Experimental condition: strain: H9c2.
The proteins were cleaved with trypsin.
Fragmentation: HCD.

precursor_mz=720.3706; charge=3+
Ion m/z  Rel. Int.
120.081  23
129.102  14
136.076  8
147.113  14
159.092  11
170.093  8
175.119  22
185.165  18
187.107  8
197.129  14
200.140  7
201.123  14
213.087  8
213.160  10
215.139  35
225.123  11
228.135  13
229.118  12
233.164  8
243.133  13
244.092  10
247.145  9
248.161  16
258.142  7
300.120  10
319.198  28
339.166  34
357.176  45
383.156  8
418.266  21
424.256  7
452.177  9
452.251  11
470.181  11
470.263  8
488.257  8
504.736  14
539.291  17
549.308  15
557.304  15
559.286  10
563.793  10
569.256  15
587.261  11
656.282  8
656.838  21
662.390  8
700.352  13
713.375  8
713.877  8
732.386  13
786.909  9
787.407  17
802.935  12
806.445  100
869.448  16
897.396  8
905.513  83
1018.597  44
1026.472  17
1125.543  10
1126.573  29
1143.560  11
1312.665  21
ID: LDQMVFIWGSIHTLVEDR 0.99
Modifications: none
Formula: C98H151N25O28S
Calculated mass: 2158.0881 Da
Error: +0.9 ppm
Share of listed intensity explained: 28%
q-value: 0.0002
Precursor neutral mass: 2158.090 Da
Order taken from the database: L1-D2, M4-V5, G9-I11, T13-D17
Ions assigned:
- 175.119: y1
- 732.386: y6
- 869.448: y7
- 1126.573: y10
- 563.793: y10++
- 1312.665: y11
- 656.838: y11++
- 713.375: y12++
- 786.909: y13++
- 229.118: b2
- 357.176: b3
- 339.166: b3-H2O
- 201.123: a2
- 258.142: int(GSI)
- 120.081: imm(F)
- 159.092: imm(W)
- 713.877: y12++ M+1
Looks chimeric with: EINLSPDSTSVIVSGLMVATK/3 at m/z 721.05, with y1 147.113, b2 243.133, y2 248.161, y3 319.198, y4 418.266, b4 470.263, y5 549.308, y6 662.390, y8 806.445, y9 905.513, y10 1018.597